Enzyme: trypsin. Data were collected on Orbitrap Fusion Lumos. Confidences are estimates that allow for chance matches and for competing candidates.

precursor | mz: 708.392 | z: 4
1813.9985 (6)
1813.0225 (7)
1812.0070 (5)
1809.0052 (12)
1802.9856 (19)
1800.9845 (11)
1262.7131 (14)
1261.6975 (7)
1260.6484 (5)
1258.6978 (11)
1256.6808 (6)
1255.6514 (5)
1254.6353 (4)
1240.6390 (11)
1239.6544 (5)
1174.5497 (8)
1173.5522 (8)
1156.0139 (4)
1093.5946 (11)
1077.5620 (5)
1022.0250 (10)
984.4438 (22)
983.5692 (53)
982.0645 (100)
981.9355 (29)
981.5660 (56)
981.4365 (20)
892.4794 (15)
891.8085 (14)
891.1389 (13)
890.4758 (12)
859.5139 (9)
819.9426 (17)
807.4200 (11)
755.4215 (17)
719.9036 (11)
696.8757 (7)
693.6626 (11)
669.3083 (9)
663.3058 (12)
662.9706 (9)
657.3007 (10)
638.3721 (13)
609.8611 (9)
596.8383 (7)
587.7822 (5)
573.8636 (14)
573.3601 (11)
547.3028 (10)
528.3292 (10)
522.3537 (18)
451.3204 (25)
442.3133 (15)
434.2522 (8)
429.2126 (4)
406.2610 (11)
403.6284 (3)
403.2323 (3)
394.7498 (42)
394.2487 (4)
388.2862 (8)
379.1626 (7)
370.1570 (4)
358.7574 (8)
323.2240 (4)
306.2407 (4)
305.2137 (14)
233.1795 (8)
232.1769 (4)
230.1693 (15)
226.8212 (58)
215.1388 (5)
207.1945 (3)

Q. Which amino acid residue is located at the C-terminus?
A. R = arginine.

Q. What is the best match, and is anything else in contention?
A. (tmtpro)-RLVDLPGYGYAEVPEEMK(tmtpro)R (99%)

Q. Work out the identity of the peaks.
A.
434.2522	y4++
1093.5946	y6
547.3028	y6++
596.8383	y7++
696.8757	y9++
1022.0250	y15++
394.7498	b4++
528.3292	b7++
609.8611	b8++
638.3721	b9++
719.9036	b10++
755.4215	b11++
819.9426	b12++
1258.6978	b9-NH3
305.2137	whole tag

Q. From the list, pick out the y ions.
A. y4, y6, y7, y9 and y15.

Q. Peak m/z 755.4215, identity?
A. m/z 755.4215: b11++, the first 11 residues (RLVDLPGYGYA), charge 2+.

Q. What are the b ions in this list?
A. b4, b7, b8, b9, b10, b11 and b12.